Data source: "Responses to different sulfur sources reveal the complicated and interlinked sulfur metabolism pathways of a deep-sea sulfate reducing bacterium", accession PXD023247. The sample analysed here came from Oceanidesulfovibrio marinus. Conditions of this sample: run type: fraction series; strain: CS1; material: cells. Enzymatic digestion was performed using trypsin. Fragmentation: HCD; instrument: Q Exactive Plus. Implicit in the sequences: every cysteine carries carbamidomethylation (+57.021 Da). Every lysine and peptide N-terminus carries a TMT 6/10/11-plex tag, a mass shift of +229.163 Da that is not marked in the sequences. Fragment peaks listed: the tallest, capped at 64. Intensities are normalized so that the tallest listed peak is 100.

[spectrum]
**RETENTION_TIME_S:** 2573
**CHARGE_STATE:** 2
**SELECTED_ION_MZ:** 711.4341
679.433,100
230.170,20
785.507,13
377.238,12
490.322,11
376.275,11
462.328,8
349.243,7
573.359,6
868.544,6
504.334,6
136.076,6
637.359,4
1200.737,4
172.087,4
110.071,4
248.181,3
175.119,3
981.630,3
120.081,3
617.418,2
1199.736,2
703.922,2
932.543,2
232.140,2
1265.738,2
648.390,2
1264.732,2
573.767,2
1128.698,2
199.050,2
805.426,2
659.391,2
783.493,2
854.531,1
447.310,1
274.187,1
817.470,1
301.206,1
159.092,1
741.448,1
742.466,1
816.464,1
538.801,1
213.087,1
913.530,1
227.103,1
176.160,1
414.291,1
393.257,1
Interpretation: FIM(ox)PAIQK [99%]
Error: +1.3 ppm
Bonds covered: 6 of 7
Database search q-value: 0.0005
Protein match: Electron transfer flavoprotein subunit beta (DQK91_00990, A0A6P1ZL71)
Protein positions: 214-221
Neutral mass: 1420.854 Da
Matched peaks: 376.275 [y1] | 504.334 [y2] | 617.418 [y3] | 785.507 [y5] | 393.257 [y5(2+)] | 932.543 [y6] | 377.238 [b1] | 490.322 [b2] | 637.359 [b3] | 868.544 [y6-CH4SO] | 981.630 [y7-CH4SO] | 573.359 [b3-CH4SO] | 741.448 [b5-CH4SO] | 854.531 [b6-CH4SO] | 349.243 [a1] | 462.328 [a2] | 679.433 [parent-CH4SO(2+)] | 120.081 [immonium F] | 230.170 [cleaved tag]